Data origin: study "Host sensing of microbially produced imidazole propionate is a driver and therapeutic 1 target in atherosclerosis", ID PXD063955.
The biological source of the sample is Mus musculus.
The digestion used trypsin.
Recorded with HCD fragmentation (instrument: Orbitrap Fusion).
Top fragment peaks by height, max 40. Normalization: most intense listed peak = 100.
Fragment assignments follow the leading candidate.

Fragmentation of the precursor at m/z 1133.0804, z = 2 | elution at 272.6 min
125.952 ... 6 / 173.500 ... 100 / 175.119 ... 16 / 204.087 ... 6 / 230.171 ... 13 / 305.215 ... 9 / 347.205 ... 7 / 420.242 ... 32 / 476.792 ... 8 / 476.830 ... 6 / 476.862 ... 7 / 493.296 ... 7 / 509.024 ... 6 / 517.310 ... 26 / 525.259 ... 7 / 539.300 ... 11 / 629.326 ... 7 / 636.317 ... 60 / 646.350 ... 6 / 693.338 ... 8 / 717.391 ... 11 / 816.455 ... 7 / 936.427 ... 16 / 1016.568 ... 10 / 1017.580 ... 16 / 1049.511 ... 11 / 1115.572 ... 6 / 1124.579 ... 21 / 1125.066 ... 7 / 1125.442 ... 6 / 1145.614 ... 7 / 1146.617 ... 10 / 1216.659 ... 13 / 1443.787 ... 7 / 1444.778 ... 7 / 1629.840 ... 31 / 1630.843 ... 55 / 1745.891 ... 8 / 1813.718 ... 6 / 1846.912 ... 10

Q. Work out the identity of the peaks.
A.
  175.119 y1 +R
  347.205 y3 +AT
  517.310 y5 +GL
  646.350 y6 +E
  717.391 y7 +A
  816.455 y8 +V
  1016.568 y10 +SL
  1145.614 y11 +E
  1216.659 y12 +A
  1443.787 y14 +NI
  1629.840 y16 +GE
  420.242 b1 +[TMTpro]-D
  636.317 b3 +TN[Deamidated]
  693.338 b4 +G
  936.427 b6 +EN
  1049.511 b7 +I
  629.326 y6-17
  493.296 a2
  1124.579 precursor-17^2
  305.215 cleaved tag
  1444.778 y14 13C
  1630.843 y16 13C

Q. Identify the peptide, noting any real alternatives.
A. [TMTpro]-DTN[Deamidated]GENIAESLVAEGLATR
How sure: very strong, 99%
Runners-up: none close

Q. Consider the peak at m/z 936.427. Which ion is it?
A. m/z 936.427 is b6: the first 6 residues (DTNGEN), charge 1+.

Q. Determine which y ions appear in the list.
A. y1, y3, y5, y6, y7, y8, y10, y11, y12, y14 and y16.